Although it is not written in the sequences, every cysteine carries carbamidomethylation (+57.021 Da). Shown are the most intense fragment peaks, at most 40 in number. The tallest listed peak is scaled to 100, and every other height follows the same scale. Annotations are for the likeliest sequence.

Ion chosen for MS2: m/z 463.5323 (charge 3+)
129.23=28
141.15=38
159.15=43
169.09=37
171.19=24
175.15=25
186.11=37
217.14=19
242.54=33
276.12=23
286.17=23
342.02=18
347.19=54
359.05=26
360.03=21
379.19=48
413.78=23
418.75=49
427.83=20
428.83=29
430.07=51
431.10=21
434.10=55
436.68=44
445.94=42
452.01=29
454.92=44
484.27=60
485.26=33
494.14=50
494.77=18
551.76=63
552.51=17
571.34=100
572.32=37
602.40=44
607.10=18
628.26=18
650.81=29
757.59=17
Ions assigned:
  175.15 y1 +R
  276.12 y2 +T
  347.19 y3 +A
  484.27 y4 +H
  571.34 y5 +S
  757.59 y6 +W
  379.19 y6++
  436.68 y7++ +D
  494.14 y8++ +D
  551.76 y9++ +D
  602.40 y10++ +T
  186.11 b2 +AN
  427.83 y7-H2O++
  159.15 W immonium
  572.32 y5 iso1
Assignment: ANTDDDWSHATR
Match probability: 99%
Modified residues: none; Chemical formula: C56H81N19O23; Calculated monoisotopic mass: 1387.5753 Da; Precursor error: -0.1 ppm; Intensity explained: 47%; Bonds covered: 10 of 11; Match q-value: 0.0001; Observed mass: 1387.575 Da

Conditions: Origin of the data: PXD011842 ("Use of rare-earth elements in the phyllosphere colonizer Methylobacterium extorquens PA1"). Derived from Methylorubrum extorquens PA1. The sample was digested using trypsin. Spectra were recorded on Orbitrap Fusion using HCD fragmentation. Fragment masses are of low resolution, good to about 0.5 m/z.